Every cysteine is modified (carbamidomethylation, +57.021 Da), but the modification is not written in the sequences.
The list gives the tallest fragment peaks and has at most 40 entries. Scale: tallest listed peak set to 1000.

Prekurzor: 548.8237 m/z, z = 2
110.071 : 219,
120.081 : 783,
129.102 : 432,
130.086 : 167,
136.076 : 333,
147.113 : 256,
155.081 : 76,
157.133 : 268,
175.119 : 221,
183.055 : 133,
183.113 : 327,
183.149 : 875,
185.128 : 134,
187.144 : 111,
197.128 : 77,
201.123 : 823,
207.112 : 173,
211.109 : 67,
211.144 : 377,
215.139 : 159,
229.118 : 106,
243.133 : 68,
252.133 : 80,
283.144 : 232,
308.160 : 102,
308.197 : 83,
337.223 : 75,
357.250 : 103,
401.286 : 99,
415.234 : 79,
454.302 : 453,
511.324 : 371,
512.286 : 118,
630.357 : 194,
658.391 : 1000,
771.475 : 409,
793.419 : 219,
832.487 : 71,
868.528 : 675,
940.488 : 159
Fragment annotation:
y6 658.391
int. PL-CO 183.149
a2 201.123
immonium F 120.081
y8 868.528
y4 454.302
y1-H2O 129.102
y7 771.475
int. PL 211.144
y5 511.324
y1 147.113
y1-NH3 130.086
int. PLFGP 512.286
b2 229.118
y3 357.250
b3-H2O 308.160
int. PPI 308.197
int. GPP 252.133
int. PLFG 415.234
int. VP 197.128
int. GP 155.081
b2-H2O 211.109
Sequence: EVPLFGPPIK
Assignment confidence: confident
PTMs: none; Chemical formula: C54H85N11O13; Calculated monoisotopic mass: 1095.6328 Da; Share of listed intensity explained: 70%; Precursor neutral mass: 1095.633 Da

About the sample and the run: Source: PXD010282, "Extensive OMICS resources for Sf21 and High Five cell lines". Organisms in this study: Spodoptera frugiperda and Trichoplusia ni. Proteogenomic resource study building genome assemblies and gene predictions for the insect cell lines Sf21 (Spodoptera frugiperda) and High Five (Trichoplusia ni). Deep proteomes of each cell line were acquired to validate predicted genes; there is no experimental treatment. The peptides result from digestion with trypsin. Multiply charged fragments may be listed at their singly charged m/z, since the data were charge-deconvoluted.